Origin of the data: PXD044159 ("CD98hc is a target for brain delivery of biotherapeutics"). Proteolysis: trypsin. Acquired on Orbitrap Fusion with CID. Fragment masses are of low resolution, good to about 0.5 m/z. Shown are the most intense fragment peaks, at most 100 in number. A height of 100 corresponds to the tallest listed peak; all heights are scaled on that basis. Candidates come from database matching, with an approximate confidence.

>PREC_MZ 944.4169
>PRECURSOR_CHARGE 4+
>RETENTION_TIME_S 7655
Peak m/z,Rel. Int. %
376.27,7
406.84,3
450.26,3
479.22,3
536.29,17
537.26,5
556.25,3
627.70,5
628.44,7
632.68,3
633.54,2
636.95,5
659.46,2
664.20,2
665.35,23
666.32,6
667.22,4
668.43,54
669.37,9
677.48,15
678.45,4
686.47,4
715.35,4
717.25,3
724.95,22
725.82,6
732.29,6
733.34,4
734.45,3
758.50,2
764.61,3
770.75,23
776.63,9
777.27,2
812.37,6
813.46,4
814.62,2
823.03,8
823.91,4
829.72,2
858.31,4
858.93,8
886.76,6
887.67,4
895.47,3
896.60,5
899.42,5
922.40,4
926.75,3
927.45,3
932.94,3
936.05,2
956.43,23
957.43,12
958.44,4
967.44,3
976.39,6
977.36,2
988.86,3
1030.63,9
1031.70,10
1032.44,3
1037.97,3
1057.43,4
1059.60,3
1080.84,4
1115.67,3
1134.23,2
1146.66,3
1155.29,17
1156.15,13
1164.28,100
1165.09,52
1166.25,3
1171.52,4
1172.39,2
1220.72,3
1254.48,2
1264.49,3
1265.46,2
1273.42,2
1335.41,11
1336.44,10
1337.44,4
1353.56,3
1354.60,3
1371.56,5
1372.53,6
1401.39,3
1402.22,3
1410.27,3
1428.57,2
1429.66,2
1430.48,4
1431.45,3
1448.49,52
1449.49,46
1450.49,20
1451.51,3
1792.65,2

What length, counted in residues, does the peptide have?
32 residues.

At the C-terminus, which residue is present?
Residue: lysine (K).

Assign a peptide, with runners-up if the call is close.
TGAC(+57.02)QDVDEC(+57.02)QAIPGLC(+57.02)QGGNC(+57.02)INTVGSFEC(+57.02)K(+229.16)
Confidence: 99%
Close rivals: none

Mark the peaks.
376.27 y1, 536.29 y2, 537.26 y2 isotope, 665.35 y3, 666.32 y3 isotope, 668.43 b12(2+), 724.95 b13(2+), 732.29 b7, 733.34 b7 isotope, 812.37 y4, 813.46 y4 isotope, 899.42 y5, 956.43 y6, 957.43 y6 isotope, 976.39 b9, 977.36 b9 isotope, 1030.63 y16(2+), 1115.67 y18(2+), 1164.28 y19(2+), 1220.72 y20(2+), 1264.49 b11, 1265.46 b11 isotope, 1335.41 b12, 1336.44 b12 isotope, 1430.48 b13-H2O, 1431.45 b13-H2O isotope, 1448.49 b13, 1449.49 b13 isotope

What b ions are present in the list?
b7, b9, b11, b12 and b13.

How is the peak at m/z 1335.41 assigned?
That peak, m/z 1335.41, is b12: the first 12 residues (TGACQDVDECQA), charge 1+.

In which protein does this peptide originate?
Fibrillin-1 (FBN1, P35555), residues 241 to 272.

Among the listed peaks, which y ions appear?
y1, y2, y3, y4, y5, y6, y16, y18, y19 and y20.